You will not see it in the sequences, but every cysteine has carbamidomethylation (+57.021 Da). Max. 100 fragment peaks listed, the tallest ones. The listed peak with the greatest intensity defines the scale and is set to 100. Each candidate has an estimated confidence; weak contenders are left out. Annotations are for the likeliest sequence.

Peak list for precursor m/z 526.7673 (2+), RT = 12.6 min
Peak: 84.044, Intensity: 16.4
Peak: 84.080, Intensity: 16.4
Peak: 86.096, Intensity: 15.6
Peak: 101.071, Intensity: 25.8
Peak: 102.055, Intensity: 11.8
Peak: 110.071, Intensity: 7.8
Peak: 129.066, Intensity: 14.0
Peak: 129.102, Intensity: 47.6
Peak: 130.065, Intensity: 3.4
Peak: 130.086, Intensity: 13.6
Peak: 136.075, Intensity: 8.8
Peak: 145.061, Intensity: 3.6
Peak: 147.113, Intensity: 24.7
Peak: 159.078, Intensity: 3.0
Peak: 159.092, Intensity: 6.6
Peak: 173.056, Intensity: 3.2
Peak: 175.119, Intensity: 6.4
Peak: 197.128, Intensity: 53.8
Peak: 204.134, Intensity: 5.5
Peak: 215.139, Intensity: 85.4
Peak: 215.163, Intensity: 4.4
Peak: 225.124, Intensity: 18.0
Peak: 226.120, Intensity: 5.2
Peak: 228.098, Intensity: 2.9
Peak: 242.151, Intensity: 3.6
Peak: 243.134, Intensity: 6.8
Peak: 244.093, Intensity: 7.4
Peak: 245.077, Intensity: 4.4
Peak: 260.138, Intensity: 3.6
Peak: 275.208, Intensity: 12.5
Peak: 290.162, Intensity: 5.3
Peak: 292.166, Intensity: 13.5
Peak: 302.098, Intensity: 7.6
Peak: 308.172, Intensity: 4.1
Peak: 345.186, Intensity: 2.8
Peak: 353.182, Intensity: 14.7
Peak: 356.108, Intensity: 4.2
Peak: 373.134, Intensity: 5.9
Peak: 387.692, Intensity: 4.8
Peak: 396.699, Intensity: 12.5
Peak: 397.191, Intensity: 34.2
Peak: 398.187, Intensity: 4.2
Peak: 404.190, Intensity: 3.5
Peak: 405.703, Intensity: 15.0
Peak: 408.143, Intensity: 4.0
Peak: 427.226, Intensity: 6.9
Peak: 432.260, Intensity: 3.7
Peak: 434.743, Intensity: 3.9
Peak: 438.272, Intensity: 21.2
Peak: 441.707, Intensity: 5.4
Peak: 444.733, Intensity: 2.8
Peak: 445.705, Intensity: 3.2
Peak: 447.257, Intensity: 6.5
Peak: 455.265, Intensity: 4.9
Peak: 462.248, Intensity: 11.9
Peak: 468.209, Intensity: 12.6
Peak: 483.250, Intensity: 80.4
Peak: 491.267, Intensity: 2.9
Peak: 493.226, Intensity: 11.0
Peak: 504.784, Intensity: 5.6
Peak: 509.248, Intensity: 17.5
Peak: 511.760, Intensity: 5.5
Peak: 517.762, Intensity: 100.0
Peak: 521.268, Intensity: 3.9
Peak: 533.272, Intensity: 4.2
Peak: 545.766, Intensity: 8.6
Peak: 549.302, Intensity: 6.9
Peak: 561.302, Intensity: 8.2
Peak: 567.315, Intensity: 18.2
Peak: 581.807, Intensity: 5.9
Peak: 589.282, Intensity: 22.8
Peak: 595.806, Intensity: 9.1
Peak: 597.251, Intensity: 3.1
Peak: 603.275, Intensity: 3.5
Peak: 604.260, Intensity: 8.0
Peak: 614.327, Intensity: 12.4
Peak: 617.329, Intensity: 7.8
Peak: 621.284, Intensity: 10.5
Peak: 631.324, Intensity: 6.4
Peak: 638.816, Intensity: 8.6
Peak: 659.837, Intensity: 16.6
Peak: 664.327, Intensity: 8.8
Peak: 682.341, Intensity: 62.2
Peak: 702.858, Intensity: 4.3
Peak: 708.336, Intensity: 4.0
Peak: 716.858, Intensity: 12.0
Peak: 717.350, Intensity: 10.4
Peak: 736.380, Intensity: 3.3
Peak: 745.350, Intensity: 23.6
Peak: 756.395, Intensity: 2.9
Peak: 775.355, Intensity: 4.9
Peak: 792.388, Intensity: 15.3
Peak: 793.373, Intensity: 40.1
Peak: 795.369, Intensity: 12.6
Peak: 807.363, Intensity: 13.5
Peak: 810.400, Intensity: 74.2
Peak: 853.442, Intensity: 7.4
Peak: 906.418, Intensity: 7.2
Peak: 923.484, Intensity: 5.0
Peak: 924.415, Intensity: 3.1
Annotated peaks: 147.113: y1, 275.208: y2, 438.272: y3, 567.315: y4, 682.341: y5, 810.400: y6, 405.703: y6^2, 923.484: y7, 462.248: y7^2, 243.134: b2, 906.418: b7, 129.102: y1-H2O, 130.086: y1-NH3, 549.302: y4-H2O, 664.327: y5-H2O, 792.388: y6-H2O, 793.373: y6-NH3, 396.699: y6-H2O^2, 397.191: y6-NH3^2, 225.124: b2-H2O, 353.182: b3-H2O, 468.209: b4-H2O, 597.251: b5-H2O, 102.055: a1, 215.139: a2, 517.762: p-H2O^2, 242.151: IQ internal, 244.093: QD internal, 245.077: DE internal, 292.166: YK internal, 373.134: QDE internal, 408.143: DEY internal, 84.044: immonium E-H2O, 84.080: immonium K-NH3, 86.096: immonium L/I, 101.071: immonium Q, 136.075: immonium Y
Top hit: EIQDEYKK
How sure: 99%
Mass error: +1.4 ppm
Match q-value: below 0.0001
From protein: Brf1p family coiled coil protein (TGME49_232440, A0A125YMJ4)
Residues: 248-255
Protein's organism: Toxoplasma gondii
Measured neutral mass: 1051.520 Da
Residues whose order the peaks leave open: none

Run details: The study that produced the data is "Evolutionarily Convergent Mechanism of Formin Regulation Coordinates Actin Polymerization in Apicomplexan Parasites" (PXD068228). In terms of species, the sample is from Toxoplasma gondii ME49. Conditions of this sample: strain: ME49; extract: in-gel tryptic digest. The peptides result from digestion with trypsin. Recorded on Orbitrap Eclipse.